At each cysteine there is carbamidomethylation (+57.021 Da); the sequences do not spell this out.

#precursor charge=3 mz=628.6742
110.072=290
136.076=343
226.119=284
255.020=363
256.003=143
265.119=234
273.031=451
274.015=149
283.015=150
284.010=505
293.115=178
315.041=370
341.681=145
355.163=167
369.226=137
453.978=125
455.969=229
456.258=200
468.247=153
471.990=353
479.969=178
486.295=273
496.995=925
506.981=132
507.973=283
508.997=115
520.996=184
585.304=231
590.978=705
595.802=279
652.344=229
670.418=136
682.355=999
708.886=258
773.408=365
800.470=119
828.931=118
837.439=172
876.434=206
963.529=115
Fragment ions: 682.355 y(6), 590.978 y(16) 3+, 773.408 y(14) 2+, 110.072 imm. H, 595.802 y(11) 2+, 708.886 y(13) 2+, 585.304 y(5), 652.344 y(12) 2+, 876.434 y(8), 456.258 y(4), 837.439 y(15) 2+, 355.163 internal PQE, 468.247 b(4), 341.681 y(6) 2+, 369.226 y(3), 828.931 y(15)-NH3 2+
Proposed sequence: IPQELLSNLGHPESPPR, 99%
Error: +5.7 ppm; Bonds covered: 11 of 16

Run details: Species of origin: Homo sapiens. Frag. method: HCD.